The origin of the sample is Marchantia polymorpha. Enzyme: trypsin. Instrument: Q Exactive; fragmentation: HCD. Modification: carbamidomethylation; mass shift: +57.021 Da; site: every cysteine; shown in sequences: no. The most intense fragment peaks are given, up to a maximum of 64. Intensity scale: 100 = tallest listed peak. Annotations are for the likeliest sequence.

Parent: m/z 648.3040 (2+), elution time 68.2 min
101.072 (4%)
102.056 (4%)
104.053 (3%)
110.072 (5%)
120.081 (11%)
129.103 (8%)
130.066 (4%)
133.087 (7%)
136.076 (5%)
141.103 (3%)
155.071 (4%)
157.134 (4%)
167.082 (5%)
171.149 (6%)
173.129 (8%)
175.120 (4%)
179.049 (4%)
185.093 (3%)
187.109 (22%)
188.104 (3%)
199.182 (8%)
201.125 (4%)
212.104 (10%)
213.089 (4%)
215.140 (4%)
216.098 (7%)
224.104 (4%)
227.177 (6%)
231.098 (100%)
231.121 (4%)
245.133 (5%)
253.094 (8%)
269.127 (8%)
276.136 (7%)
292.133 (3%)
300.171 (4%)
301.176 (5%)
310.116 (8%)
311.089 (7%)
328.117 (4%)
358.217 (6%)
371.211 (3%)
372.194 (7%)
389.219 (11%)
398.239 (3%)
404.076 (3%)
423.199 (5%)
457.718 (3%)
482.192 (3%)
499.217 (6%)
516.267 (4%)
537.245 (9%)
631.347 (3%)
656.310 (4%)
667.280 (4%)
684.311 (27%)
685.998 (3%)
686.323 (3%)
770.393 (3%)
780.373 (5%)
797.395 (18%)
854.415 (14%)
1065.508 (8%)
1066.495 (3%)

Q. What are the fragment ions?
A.
231.098: y2+
499.217: y5+
253.094: b2+
310.116: b3+
423.199: b4+
537.245: b5+
684.311: b6+
797.395: b7+
854.415: b8+
1065.508: b10+
213.089: y2-H2O+
328.117: y3-NH3+
482.192: y5-NH3+
667.280: b6-NH3+
780.373: b7-NH3+
212.104: PN internal
269.127: GPN internal
110.072: imm. H
120.081: imm. F

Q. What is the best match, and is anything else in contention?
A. DHGLNFIGPNPD
ID confidence: very strong
Other possibilities: none found

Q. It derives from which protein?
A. Biotin carboxylase (AXG93_669s1170, A0A176W9Z8), residues 194 to 205.

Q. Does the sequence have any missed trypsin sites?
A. None.